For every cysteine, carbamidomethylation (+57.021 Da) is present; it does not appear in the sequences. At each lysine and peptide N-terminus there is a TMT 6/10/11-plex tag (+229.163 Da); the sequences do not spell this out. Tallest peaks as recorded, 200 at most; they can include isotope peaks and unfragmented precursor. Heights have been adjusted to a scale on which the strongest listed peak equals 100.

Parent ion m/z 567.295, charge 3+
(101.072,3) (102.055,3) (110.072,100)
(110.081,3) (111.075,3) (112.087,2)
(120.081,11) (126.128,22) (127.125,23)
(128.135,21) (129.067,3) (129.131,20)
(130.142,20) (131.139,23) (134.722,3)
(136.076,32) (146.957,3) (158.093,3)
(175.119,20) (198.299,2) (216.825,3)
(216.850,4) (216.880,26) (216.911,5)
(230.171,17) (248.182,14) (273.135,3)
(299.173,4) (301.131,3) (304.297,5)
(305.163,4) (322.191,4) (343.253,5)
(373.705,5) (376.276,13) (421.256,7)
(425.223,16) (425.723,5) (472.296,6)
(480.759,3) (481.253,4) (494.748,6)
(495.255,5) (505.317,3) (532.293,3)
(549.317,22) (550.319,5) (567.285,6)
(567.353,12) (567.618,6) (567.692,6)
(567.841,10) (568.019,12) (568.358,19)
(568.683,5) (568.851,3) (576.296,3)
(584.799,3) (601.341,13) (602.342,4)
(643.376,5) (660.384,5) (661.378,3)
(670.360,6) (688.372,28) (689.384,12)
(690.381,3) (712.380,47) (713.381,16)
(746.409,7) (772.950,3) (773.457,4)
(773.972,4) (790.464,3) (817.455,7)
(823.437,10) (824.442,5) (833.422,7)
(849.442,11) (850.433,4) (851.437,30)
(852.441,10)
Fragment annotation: y1 +R at 175.119 | y2 +F at 322.191 | y3 +V at 421.256 | y4 +Q at 549.317 | y5 +Y at 712.380 | y6 +H at 849.442 | y6 2+ at 425.223 | b1 +L at 343.253 | b2 +E at 472.296 | b3 +E at 601.341 | b4 +S at 688.372 | b5 +Y at 851.437 | b6 2+ +H at 494.748 | y1-NH3 at 158.093 | y2-NH3 at 305.163 | y4-NH3 at 532.293 | b4-H2O at 670.360 | b5-H2O at 833.422 | a5 at 823.437 | precursor 2+ at 850.433 | int YH-CO at 273.135 | int YH at 301.131 | immonium Q at 101.072 | immonium E at 102.055 | immonium H at 110.072 | immonium R-NH3 at 112.087 | immonium F at 120.081 | immonium Y at 136.076 | intact tag at 230.171 | reporter at 126.128 | reporter at 127.125 | reporter at 128.135 | reporter at 129.131 | reporter at 130.142 | reporter at 131.139 | immonium H isotope at 111.075 | y6 2+ isotope at 425.723 | y4 isotope at 550.319 | b3 isotope at 602.342 | y5 isotope at 713.381 | a5 isotope at 824.442 | b5 isotope at 852.441
Likeliest peptide: LEESYHYQVFR 99%
PTMs: only the fixed ones; Molecular formula: C76[13C]4H115N18[15N]O22; Monoisotopic mass: 1698.8569 Da; Bonds covered: 10 of 10; Protein: Spectrin alpha chain, erythrocytic 1 (Spta1, D4A678); Location: 48-58

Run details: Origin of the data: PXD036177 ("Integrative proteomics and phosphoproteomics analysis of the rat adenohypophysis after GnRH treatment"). The sample derives from Rattus norvegicus. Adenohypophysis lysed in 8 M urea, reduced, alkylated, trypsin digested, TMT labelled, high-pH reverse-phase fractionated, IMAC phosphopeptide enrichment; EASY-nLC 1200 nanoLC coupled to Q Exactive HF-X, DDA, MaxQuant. Sample conditions: material: adenohypophysis; multiplexed conditions: negative control and GnRH (gonadorelin) treated. The digesting enzyme was trypsin. Fragment ions were generated by HCD.